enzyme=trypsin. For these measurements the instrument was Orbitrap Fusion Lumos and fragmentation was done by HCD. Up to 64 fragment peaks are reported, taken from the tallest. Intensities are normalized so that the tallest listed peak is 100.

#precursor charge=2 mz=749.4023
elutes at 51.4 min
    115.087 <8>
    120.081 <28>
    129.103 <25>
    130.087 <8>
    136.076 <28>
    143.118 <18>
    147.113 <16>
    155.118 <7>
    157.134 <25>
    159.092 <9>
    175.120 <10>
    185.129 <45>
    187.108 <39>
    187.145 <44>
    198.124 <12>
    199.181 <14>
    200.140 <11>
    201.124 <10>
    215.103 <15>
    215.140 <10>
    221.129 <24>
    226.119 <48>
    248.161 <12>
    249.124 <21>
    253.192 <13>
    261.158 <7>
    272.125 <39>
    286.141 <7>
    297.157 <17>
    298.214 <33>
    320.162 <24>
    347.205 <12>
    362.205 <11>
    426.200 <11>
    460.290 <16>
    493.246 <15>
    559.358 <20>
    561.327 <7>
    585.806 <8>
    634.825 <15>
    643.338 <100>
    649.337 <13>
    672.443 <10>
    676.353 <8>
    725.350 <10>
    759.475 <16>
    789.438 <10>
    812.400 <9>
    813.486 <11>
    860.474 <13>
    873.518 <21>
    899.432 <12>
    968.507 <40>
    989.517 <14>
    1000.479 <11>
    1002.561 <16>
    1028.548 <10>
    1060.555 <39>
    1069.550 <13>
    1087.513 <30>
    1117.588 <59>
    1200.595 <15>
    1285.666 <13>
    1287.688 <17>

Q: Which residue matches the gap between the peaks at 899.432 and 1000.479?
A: Observed difference: 101.047. Matching residue: threonine (T). Residue mass: 101.048.

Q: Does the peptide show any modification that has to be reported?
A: No, nothing to report.

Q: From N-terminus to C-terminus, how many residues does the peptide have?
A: 14 residues long.

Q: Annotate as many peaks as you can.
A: y(1) +K 147.113 | y(2) +N 261.158 | y(3) +T 362.205 | y(4) +M 493.246 | y(6) +GV 649.337 | y(7) +Y 812.400 | y(8) +S 899.432 | y(9) +T 1000.479 | y(10) +S 1087.513 | y(11) +L 1200.595 | b(2) +IA 185.129 | b(3) +I 298.214 | y(1)-H2O 129.103 | y(1)-NH3 130.087 | a(2) 157.134 | internal-YGV 320.162 | imm. Y 136.076

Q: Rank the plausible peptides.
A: IAILSTSYGVMTNK (0.99)

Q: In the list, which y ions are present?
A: y1, y2, y3, y4, y6, y7, y8, y9, y10 and y11.

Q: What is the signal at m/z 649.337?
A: The annotation at m/z 649.337 is y(6), which stands for the last 6 residues (GVMTNK), charge 1+.

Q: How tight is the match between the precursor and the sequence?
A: The expected m/z is 749.4027, making the error -0.5 ppm.

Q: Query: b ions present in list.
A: b2 and b3.